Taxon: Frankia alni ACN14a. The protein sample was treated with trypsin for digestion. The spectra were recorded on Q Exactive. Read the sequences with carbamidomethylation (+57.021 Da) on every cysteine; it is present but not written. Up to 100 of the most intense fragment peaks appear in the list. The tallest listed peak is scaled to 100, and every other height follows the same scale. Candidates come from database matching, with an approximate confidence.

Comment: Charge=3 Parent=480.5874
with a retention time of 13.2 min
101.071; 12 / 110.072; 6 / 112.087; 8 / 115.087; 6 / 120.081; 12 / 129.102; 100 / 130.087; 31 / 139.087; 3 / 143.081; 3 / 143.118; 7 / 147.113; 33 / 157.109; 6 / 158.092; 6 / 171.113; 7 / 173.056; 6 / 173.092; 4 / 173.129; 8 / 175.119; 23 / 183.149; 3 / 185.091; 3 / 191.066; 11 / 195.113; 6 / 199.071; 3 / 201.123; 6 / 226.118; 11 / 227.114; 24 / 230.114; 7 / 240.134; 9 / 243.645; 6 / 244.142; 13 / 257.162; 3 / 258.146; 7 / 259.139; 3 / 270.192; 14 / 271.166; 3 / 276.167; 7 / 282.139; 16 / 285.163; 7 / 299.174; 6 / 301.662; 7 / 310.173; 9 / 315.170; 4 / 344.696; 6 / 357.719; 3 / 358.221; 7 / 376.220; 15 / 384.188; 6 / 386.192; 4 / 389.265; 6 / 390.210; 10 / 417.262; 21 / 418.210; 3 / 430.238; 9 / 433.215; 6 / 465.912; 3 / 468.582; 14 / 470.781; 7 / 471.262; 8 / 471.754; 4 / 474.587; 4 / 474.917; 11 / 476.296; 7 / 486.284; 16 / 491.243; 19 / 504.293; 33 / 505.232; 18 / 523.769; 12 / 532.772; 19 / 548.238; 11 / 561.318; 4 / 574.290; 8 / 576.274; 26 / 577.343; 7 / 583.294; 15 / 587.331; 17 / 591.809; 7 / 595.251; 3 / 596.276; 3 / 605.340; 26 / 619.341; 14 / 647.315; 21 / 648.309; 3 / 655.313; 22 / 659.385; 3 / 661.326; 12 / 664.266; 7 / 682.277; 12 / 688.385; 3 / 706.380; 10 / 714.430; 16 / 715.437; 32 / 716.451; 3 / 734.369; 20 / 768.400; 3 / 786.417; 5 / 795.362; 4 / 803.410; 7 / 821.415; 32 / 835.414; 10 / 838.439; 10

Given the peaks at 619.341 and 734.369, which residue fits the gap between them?
Difference 115.028, in line with aspartate (D) (residue mass 115.027).

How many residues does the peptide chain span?
Number of residues: 12.

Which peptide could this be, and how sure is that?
{"RLFSTTDKDTQK": 0.99}

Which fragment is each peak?
147.113,y1+
376.220,y3+
491.243,y4+
619.341,y5+
310.173,y5++
734.369,y6+
835.414,y7+
418.210,y7++
270.192,b2+
417.262,b3+
504.293,b4+
605.340,b5+
706.380,b6+
821.415,b7+
532.772,b9++
583.294,b10++
129.102,y1-H2O+
130.087,y1-NH3+
257.162,y2-H2O+
258.146,y2-NH3+
301.662,y5-NH3++
486.284,b4-H2O+
243.645,b4-H2O++
587.331,b5-H2O+
688.385,b6-H2O+
344.696,b6-H2O++
803.410,b7-H2O+
523.769,b9-H2O++
574.290,b10-H2O++
389.265,a3+
476.296,a4+
577.343,a5+
474.587,precursor-H2O+++
474.917,precursor-NH3+++
230.114,internal-TQ
101.071,imm(Q)
112.087,imm(R-NH3)
120.081,imm(F)

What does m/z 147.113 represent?
m/z 147.113, ion y1+, the last residue (K), charge 1+.